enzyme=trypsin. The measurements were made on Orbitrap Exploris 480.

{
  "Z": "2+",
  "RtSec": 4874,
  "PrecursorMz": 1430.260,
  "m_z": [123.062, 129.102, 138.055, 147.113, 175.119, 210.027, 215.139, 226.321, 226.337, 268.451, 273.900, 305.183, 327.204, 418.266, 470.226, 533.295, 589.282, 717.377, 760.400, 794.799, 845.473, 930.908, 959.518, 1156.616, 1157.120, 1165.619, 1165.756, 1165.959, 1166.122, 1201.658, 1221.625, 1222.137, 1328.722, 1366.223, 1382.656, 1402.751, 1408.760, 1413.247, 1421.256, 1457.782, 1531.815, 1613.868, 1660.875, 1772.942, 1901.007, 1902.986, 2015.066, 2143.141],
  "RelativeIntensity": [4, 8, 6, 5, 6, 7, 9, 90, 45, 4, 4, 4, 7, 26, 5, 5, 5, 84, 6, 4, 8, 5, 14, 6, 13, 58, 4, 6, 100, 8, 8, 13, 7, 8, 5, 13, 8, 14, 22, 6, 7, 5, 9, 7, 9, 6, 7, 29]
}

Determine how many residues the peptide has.
25 residues long.

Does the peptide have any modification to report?
Modifications to report: none.

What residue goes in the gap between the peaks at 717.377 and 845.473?
Taking the difference yields 128.096, in agreement with lysine (K), residue mass 128.095.

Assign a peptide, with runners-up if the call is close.
#1 TLLSDPTYRELIEQLQNKPSDLGTK - 0.99

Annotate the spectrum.
- 129.102: y1-18
- 147.113: y1
- 215.139: b2
- 305.183: y3
- 418.266: y4
- 470.226: int PSDLG
- 533.295: y5
- 717.377: y7
- 760.400: int PTYREL
- 845.473: y8
- 959.518: y9
- 1156.616: y20-18(2+)
- 1157.120: y20-17(2+)
- 1165.619: y20(2+)
- 1166.122: y20(2+)+i
- 1221.625: b21(2+)
- 1222.137: b21(2+)+i
- 1328.722: y12
- 1402.751: b12
- 1421.256: parent-18(2+)
- 1457.782: y13
- 1531.815: b13
- 1772.942: b15
- 1901.007: b16
- 2015.066: b17
- 2143.141: b18

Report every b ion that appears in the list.
b2, b12, b13, b15, b16, b17, b18 and b21.

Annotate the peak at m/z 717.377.
The signal at m/z 717.377 corresponds to y7, namely the last 7 residues (PSDLGTK), charge 1+.

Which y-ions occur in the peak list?
y1, y3, y4, y5, y7, y8, y9, y12, y13 and y20.